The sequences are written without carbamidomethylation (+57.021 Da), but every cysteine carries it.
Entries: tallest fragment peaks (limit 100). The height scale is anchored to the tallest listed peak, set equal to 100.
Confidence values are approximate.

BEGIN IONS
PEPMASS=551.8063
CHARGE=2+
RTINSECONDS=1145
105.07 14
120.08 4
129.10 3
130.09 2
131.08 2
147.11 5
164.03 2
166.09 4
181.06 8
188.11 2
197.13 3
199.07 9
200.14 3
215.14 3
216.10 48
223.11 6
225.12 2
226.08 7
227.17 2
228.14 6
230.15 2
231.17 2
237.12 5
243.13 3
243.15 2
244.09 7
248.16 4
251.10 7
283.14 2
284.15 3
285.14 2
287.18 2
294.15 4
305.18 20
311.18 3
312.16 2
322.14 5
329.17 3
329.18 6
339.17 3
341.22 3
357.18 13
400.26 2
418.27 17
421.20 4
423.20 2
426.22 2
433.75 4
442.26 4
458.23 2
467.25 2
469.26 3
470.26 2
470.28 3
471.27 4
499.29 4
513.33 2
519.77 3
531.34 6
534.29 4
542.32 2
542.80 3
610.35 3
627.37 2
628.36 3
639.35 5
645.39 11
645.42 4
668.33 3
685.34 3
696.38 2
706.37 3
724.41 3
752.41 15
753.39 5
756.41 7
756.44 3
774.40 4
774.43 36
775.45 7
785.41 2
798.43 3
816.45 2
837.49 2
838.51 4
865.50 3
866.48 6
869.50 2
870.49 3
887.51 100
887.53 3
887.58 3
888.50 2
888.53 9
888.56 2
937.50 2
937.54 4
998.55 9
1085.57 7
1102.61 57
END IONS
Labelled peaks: 147.11 = y1+ | 248.16 = y2+ | 305.18 = y3+ | 418.27 = y4+ | 531.34 = y5+ | 645.39 = y6+ | 774.43 = y7+ | 887.51 = y8+ | 216.10 = b2+ | 329.18 = b3+ | 458.23 = b4+ | 685.34 = b6+ | 798.43 = b7+ | 129.10 = y1-H2O+ | 130.09 = y1-NH3+ | 230.15 = y2-H2O+ | 287.18 = y3-H2O+ | 400.26 = y4-H2O+ | 513.33 = y5-H2O+ | 627.37 = y6-H2O+ | 628.36 = y6-NH3+ | 756.44 = y7-H2O+ | 869.50 = y8-H2O+ | 870.49 = y8-NH3+ | 998.55 = y9-NH3+ | 499.29 = y9-H2O++ | 199.07 = b2-NH3+ | 311.18 = b3-H2O+ | 312.16 = b3-NH3+ | 668.33 = b6-NH3+ | 188.11 = a2+ | 542.80 = precursor-H2O++ | 1102.61 = precursor+ | 200.14 = internal-NL-CO | 215.14 = internal-IE-CO | 226.08 = internal-EN-H2O | 227.17 = internal-LL | 228.14 = internal-NL | 243.13 = internal-IE | 244.09 = internal-EN | 341.22 = internal-NLL | 357.18 = internal-IEN | 470.26 = internal-IENL
Match: SQIENLLGTK
Estimated probability: 99%
Other possibilities: nothing close
Formula: C47H83N13O17
Theoretical neutral mass: 1101.6030 Da
Explained intensity: 65%
Cleavages seen: 8 of 9
Precursor neutral mass: 1101.598 Da
Residues the ladder does not order: S1-Q2

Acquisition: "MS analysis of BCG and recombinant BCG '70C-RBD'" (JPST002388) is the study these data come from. Sample details: organism: Mycobacterium bovis BCG; medium: Sauton medium; extract: SDS-PAGE gel band, in-gel trypsin digest. Protein cleavage by trypsin. The data come from TripleTOF 5600.